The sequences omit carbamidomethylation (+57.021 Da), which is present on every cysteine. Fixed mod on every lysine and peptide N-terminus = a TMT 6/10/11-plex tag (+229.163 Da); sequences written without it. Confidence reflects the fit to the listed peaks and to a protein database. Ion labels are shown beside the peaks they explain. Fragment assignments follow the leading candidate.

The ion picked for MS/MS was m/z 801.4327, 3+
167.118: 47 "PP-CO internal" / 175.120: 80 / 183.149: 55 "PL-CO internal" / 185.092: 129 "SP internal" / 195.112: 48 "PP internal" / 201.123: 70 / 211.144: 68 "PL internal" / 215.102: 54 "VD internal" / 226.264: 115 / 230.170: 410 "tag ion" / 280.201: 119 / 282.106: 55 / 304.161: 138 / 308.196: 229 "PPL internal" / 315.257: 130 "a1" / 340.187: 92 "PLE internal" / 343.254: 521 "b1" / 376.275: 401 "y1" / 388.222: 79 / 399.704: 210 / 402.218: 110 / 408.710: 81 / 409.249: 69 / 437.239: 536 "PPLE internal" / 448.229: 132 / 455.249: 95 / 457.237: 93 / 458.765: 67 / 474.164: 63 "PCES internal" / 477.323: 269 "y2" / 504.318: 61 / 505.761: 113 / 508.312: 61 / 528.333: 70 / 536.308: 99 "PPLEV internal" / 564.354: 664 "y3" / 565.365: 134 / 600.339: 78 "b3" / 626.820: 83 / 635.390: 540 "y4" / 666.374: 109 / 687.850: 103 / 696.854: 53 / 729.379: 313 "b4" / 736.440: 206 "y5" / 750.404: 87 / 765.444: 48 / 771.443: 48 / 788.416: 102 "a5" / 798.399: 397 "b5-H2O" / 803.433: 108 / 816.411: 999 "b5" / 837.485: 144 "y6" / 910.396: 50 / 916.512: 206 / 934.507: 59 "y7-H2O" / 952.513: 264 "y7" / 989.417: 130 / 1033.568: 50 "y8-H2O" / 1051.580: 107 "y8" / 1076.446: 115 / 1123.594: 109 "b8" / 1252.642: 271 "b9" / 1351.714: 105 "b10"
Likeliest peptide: IPCESPPLEVVDTTASTK
P(correct): 99%
Modified residues: only the fixed ones | Chemical formula: C99[13C]8H178N22[15N]2O35S | Precursor mass error: -2.2 ppm | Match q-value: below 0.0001 | Protein match: Proliferation marker protein Ki-67 (MKI67, P46013) | Observed mass: 2401.276 Da | Stretches of unproven order: P2-C3, P6-L8

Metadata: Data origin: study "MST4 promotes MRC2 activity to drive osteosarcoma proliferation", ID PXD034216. The sample originates from Homo sapiens. Experimental condition: strain: SaOS-2; material: osteosarcoma cells; tmt mix: MST4 overexpression and empty vector control, three replicates each. Digestion: trypsin. Spectra were acquired by HCD fragmentation; the instrument was Orbitrap Fusion.